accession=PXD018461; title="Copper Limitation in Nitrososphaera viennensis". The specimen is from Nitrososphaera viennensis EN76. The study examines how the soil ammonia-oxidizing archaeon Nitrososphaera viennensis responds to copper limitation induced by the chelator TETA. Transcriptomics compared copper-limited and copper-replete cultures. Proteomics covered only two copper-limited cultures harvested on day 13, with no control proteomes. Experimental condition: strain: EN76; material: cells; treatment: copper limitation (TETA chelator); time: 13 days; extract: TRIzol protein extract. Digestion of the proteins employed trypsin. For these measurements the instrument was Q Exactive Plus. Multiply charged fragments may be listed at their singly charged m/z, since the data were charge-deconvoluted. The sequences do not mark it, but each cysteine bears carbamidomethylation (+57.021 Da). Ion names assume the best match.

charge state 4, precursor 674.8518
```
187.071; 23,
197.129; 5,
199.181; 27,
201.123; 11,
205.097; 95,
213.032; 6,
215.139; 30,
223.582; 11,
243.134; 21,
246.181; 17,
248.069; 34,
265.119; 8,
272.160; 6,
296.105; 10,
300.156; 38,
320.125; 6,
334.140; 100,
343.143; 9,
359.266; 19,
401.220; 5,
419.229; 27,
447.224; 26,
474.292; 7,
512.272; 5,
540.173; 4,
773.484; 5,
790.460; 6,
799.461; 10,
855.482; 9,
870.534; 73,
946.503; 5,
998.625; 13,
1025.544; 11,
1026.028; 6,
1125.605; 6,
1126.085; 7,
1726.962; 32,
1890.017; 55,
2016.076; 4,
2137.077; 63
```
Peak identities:
| m/z | ion |
|---|---|
| 187.071 | internal GE |
| 201.123 | internal LS |
| 205.097 | b2+ |
| 215.139 | internal EI-CO |
| 243.134 | internal EI |
| 246.181 | y2+ |
| 248.069 | internal SC |
| 300.156 | internal GEI |
| 334.140 | b3+ |
| 359.266 | y3+ |
| 419.229 | a4+ |
| 447.224 | b4+ |
| 474.292 | y4+ |
| 512.272 | internal PSVID |
| 540.173 | internal SCYE |
| 773.484 | y7+ |
| 790.460 | y14-H2O++ |
| 799.461 | y14++ |
| 870.534 | y8+ |
| 998.625 | y9+ |
| 1726.962 | y15+ |
| 1890.017 | y16+ |
| 2137.077 | y18+ |
Possible peptides: {"FGEILSCYEEVNEKKPSVIDIVK": "very strong"}
Theoretical neutral mass: 2695.3779 Da | Share of listed intensity explained: 84% | Backbone bonds with an ion: 13 of 22 | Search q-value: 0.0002 | Taxon: Nitrososphaera viennensis | Measured neutral mass: 2695.378 Da | Order taken from the database: F1-G2, S6-C7, E10-K14, S17-I19, V22-K23